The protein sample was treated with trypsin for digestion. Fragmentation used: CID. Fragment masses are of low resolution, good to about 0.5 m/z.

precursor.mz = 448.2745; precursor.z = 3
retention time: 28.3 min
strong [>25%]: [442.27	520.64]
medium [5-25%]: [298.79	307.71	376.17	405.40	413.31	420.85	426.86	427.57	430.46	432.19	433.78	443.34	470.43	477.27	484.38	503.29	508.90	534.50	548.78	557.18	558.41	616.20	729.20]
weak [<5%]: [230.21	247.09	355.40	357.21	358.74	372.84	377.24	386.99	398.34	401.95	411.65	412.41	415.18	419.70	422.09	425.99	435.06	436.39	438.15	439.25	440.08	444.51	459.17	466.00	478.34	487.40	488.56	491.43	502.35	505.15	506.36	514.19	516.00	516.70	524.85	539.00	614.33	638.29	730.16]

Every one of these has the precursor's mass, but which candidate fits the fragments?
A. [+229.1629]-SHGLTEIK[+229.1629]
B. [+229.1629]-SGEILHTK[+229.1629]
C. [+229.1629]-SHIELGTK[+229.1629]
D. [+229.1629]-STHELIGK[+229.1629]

B = [+229.1629]-SGEILHTK[+229.1629]. b and y ions that find a matching peak: 4 for A, 11 for B, 7 for C and 4 for D.

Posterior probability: 95%
Fragment matches: 442.27 is prec-H2O+++ | 433.78 is b(6)++ | 477.27 is y(2)+ | 729.20 is b(5)+ | 307.71 is y(3)++ | 376.17 is y(1)+ | 616.20 is b(4)+ | 503.29 is b(3)+ | 614.33 is y(3)+ | 730.16 is b(5)+ isotope | 478.34 is y(2)+ isotope